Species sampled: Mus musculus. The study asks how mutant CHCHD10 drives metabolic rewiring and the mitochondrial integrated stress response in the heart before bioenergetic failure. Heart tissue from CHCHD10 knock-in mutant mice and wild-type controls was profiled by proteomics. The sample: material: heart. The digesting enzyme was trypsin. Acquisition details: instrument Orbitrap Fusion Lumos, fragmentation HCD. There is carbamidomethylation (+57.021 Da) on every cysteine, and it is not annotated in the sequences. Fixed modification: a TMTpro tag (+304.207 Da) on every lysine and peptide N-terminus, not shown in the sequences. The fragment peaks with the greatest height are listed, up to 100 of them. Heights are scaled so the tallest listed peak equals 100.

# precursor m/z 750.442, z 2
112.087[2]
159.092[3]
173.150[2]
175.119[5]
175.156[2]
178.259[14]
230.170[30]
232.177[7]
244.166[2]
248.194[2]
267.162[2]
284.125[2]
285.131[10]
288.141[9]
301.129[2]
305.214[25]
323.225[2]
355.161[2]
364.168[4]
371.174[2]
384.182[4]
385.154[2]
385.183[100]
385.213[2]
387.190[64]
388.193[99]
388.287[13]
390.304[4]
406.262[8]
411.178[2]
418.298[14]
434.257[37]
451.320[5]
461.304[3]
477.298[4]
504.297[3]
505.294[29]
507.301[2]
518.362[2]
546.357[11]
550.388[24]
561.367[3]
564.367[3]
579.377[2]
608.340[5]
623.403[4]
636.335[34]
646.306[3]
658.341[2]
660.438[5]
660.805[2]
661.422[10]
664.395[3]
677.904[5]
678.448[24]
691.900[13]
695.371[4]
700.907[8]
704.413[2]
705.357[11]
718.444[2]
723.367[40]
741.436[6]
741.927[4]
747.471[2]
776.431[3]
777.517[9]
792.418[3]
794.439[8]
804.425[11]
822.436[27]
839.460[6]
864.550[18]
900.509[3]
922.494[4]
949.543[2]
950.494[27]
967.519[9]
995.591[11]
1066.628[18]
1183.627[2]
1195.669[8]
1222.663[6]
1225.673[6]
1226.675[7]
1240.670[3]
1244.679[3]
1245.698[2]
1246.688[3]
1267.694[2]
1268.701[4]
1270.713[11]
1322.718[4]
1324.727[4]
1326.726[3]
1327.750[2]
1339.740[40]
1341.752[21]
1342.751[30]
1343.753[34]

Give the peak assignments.
y2+ +KV = 550.388, y3+ +Q = 678.448, y4+ +V = 777.517, y5+ +S = 864.550, y6+ +M = 995.591, y7+ +A = 1066.628, b1+ +E = 434.257, b2+ +A = 505.294, b3+ +M = 636.335, b4+ +S = 723.367, b5+ +V = 822.436, b6+ +Q = 950.494, b7++ +K = 691.900, y3-H2O+ = 660.438, y3-NH3+ = 661.422, b4-H2O+ = 705.357, b5-H2O+ = 804.425, a1+ = 406.262, a2+ = 477.298, a3+ = 608.340, a4+ = 695.371, a5+ = 794.439, a6+ = 922.494, prec-H2O++ = 741.436, prec-NH3++ = 741.927, internal SVQK = 747.471, cleaved tag = 305.214

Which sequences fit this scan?
EAMSVQKV
P(correct): 99%